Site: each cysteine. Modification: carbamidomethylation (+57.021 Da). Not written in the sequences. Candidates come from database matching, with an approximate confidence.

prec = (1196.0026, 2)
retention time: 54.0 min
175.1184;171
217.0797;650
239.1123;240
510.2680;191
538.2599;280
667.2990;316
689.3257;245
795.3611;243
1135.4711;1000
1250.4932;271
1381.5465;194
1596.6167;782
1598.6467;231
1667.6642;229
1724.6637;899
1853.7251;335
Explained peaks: 175.12: y1; 239.11: int TH; 538.26: b5; 667.30: b6; 689.33: y5; 795.36: b8; 1135.47: y8; 1250.49: y9; 1381.55: y10; 1596.62: y12; 1667.66: y13; 1724.66: y14; 1853.73: y15
Candidates, best first:
  IGETHEGASQMDWMEQEQER, highly likely, 90%
Modifications: none
Calculated monoisotopic mass: 2389.9903 Da
Precursor error: +0.1 ppm
Intensity explained: 83%
Observed mass: 2389.991 Da
Stretches of unproven order: I1-H5, S9-Q10, W13-E15, Q16-E19

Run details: The analysed material came from Streptococcus mutans serotype C. Sample conditions: material: cytoplasmic membrane; medium: Terleckyj defined medium; genotype: srtA deletion. The enzyme used for digestion was trypsin. Instrument of acquisition: Q Exactive HF.